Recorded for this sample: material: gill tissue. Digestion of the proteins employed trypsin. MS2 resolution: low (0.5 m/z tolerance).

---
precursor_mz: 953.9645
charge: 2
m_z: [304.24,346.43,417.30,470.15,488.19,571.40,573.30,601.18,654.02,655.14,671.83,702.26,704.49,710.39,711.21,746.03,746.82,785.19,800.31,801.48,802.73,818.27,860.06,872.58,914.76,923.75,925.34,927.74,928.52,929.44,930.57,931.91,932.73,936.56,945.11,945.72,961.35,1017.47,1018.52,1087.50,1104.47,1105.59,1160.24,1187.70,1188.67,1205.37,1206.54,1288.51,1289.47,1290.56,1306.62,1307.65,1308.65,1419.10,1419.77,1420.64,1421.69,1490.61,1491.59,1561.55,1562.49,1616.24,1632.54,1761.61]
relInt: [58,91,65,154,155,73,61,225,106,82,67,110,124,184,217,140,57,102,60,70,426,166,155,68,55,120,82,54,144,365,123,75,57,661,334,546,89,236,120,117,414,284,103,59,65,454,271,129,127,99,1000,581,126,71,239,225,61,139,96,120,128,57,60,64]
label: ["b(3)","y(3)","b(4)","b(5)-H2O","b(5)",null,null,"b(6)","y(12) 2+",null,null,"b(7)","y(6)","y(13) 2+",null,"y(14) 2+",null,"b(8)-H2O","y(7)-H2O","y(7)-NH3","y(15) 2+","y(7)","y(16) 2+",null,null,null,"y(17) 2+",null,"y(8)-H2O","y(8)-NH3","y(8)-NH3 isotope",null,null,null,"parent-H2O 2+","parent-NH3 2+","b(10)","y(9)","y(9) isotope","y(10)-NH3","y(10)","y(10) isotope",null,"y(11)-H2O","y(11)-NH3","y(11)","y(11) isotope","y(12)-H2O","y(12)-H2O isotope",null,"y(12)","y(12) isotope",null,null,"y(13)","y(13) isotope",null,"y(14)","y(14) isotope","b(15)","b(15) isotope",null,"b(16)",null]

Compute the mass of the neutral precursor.
First m/z − 1.00728, then × 2: 1905.914 Da.

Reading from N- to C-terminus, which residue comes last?
Lysine [K].

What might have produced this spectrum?
GMDIAITTSAQNNEDAKK
P(correct): 0.99

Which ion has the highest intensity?
m/z: 1306.62 | Ion: y(12) | Description: the last 12 residues (TTSAQNNEDAKK), charge 1+

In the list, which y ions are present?
y3, y6, y7, y9, y10, y11, y12, y13, y14, y15, y16 and y17.